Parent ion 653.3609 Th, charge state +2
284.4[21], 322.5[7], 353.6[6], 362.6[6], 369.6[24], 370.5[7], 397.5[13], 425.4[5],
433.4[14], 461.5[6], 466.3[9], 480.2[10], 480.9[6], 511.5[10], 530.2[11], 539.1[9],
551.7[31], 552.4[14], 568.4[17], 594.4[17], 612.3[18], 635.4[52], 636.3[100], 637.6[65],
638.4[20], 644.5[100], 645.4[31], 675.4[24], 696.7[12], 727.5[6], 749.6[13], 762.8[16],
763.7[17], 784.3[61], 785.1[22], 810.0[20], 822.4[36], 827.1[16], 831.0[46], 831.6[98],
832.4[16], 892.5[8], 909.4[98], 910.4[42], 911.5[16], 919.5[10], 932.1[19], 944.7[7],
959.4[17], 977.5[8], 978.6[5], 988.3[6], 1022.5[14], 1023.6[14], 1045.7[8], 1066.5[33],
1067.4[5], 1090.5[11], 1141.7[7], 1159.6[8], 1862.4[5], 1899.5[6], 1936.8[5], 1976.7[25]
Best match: IGLISFNQATNK
Confidence: 99%
Formula: C58H96N16O18
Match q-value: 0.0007
Protein match: NAD(P)H-quinone oxidoreductase chain 5 (ndhF, Q55429)
Residues: 24-35
Termini: one end was not made by the enzyme
Stretches of unproven order: I1-G2, N7-Q8
Identified fragments:
284.4,b3
397.5,b4
433.4,y4
466.3,b5-H2O
568.4,y10++
644.5,precursor-H2O++
675.4,y6
727.5,b7-H2O
822.4,y7
892.5,y8-NH3
909.4,y8
910.4,y8 iso1
944.7,b9
1022.5,y9
1045.7,b10
1141.7,b11-H2O
1159.6,b11

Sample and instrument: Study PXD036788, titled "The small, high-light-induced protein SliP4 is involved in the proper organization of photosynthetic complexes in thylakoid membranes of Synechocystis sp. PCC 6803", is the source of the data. Taxon: Synechocystis sp. PCC 6803. The study characterises SliP4, a 37-amino-acid high-light-induced protein of Synechocystis sp. PCC 6803, and its association with photosystem I, photosystem II and NDH1 complexes. FLAG-tagged SliP4 and associated proteins were purified from wild-type, PSI-less and PSII-less backgrounds, separated by native and SDS gels, and gel bands or spots were identified by mass spectrometry. The protease used was trypsin. Data were collected on LTQ Orbitrap Velos. Fragments were measured at unit resolution, so match them within 0.5 m/z.